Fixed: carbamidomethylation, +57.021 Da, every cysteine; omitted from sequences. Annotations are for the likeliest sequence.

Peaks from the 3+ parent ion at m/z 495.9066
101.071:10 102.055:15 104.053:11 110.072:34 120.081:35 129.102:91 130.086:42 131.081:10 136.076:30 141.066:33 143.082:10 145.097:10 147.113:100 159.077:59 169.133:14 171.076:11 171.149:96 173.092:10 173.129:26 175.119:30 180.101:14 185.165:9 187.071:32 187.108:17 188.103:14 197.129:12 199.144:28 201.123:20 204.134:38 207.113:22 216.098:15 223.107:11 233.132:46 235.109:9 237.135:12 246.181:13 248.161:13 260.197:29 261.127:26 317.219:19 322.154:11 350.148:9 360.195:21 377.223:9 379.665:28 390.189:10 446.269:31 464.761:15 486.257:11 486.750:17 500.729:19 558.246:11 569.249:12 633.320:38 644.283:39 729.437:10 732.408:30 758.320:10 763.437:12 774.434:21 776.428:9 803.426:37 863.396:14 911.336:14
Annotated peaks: 147.113 is y1 +K, 246.181 is y2 +V, 377.223 is y3 +M, 863.396 is y8, 500.729 is y9 2+ +H, 558.246 is y10 2+ +D, 644.283 is y12 2+ +TA, 199.144 is b2 +VV, 486.257 is b5 +TAD, 129.102 is y1-H2O, 130.086 is y1-NH3, 360.195 is y3-NH3, 171.149 is a2, 102.055 is imm(E), 104.053 is imm(M), 110.072 is imm(H)
Candidates:
  VVTADHGNAEDMVK | firm
PTMs: none
Elemental formula: C61H100N18O23S
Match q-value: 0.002
Measured neutral mass: 1484.698 Da
Order taken from the database: T3-A4, G7-D11

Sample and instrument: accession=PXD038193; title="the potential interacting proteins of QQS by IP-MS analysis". Sample species: Arabidopsis thaliana. The proteins had been digested by trypsin. Instrument: LTQ (fragmentation by HCD).